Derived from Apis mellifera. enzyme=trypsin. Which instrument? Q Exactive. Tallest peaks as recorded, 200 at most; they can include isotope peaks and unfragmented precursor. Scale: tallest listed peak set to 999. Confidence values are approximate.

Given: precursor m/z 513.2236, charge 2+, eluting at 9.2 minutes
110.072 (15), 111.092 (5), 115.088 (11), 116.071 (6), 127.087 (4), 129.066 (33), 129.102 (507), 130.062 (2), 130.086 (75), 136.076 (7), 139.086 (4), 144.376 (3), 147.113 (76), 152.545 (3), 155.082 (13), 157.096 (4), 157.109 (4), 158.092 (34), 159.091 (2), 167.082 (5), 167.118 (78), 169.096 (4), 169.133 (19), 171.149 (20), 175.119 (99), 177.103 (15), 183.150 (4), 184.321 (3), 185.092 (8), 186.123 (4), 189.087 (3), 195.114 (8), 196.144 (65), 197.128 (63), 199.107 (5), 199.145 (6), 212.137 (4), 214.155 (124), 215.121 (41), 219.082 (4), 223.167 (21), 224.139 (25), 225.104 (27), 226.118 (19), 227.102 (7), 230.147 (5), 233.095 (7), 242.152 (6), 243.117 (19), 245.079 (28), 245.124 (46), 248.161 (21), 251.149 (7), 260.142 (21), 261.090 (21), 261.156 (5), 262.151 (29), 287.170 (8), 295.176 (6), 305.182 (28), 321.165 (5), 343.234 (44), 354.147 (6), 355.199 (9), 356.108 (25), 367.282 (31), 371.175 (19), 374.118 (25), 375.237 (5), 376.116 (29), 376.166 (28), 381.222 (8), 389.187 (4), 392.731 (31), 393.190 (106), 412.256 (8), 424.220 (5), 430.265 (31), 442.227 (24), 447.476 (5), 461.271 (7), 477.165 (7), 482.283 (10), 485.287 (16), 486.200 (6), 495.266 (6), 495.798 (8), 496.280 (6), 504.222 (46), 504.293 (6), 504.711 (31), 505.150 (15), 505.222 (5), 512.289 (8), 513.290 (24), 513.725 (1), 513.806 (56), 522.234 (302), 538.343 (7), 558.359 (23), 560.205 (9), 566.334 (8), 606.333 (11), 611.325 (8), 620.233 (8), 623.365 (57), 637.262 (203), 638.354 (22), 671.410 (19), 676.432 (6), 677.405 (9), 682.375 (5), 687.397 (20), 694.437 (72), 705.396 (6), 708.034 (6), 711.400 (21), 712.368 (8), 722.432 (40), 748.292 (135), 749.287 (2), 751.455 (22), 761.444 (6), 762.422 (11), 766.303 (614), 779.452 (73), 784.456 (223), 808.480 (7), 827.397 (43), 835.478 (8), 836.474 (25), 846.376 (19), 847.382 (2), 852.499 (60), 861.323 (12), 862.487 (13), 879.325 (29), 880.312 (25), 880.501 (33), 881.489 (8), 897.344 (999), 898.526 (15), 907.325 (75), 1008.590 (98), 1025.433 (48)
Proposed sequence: KMEDEMSR
Confidence: high
Mods: none
Chemical formula: C39H68N12O16S2
Protein match: Alpha-crystallin B chain isoform X1 (LOC408875, A0A7M7R4W5)
Location: 37-44
Marked peaks: y_7 = 897.344, y_6 = 766.303, y_4 = 522.234, y_5 = 637.262, y_6-H2O = 748.292, y_3 = 393.190, y_1 = 175.119, precursor = 1025.433, y_4-H2O = 504.222, y_2-NH3 = 245.124, y_1-NH3 = 158.092, precursor-NH3^2+ = 504.711, MED internal = 376.116, y_2 = 262.151, y_3-NH3 = 376.166, ED internal = 245.079, EDE internal = 374.118, y_7-NH3 = 880.312, EDE-H2O internal = 356.108, ME internal = 261.090, b_2 = 260.142, b_3-H2O = 371.175, b_2-NH3 = 243.117, y_5-NH3 = 620.233, ME-CO internal = 233.095, b_4-H2O = 486.200, b_3 = 389.187, y_1-H2O = 157.109, MS internal = 219.082